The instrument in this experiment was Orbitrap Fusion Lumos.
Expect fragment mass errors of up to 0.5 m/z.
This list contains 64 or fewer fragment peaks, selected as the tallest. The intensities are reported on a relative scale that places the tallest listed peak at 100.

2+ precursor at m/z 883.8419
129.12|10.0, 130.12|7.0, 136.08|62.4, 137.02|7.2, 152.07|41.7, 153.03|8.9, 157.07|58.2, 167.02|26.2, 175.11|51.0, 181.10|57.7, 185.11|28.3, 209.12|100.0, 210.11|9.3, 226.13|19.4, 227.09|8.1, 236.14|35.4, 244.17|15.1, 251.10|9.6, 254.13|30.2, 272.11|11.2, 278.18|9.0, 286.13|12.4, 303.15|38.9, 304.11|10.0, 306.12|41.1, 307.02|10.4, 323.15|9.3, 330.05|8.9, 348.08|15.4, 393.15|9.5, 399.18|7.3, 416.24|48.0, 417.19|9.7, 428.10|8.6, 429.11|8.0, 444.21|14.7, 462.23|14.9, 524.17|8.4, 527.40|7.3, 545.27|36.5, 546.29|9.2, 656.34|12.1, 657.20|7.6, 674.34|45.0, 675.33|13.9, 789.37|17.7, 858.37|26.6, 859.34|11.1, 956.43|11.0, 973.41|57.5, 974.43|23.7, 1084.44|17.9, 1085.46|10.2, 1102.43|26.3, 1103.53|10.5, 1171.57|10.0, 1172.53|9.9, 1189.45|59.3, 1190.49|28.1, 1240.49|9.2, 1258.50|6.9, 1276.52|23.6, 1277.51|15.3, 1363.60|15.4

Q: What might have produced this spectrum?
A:
1) [Gln->pyro-Glu]-QPPSSSEDS[Phospho]DEELQR (95%)

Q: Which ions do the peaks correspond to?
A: y1-H2O = 157.07, y1 = 175.11, a2 = 181.10, b2 = 209.12, a3 = 278.18, y2-NH3 = 286.13, y2 = 303.15, b3 = 306.12, b4 = 393.15, y3-NH3 = 399.18, y3 = 416.24, y3 iso1 = 417.19, b5-H2O = 462.23, y4 = 545.27, y4 iso1 = 546.29, y5-H2O = 656.34, y5 = 674.34, y5 iso1 = 675.33, y6 = 789.37, y7-H3PO4 = 858.37, y7-H3PO4 iso1 = 859.34, y7 = 956.43, y8-H3PO4 = 973.41, y8-H3PO4 iso1 = 974.43, y9-H3PO4 = 1102.43, y9-H3PO4 iso1 = 1103.53, y10-H3PO4 = 1189.45, y10-H3PO4 iso1 = 1190.49, y11-H3PO4 = 1276.52, y11-H3PO4 iso1 = 1277.51, y12-H3PO4 = 1363.60

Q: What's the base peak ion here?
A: It is b2 at m/z 209.12: the first 2 residues (QP), charge 1+.

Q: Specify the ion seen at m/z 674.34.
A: m/z 674.34 is due to y5, that is, the last 5 residues (EELQR), charge 1+.

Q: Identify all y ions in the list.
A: y1, y2, y3, y4, y5, y6 and y7.

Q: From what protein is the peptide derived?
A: Protein CUSTOS (Custos, Q3UY34), residues 147 to 161.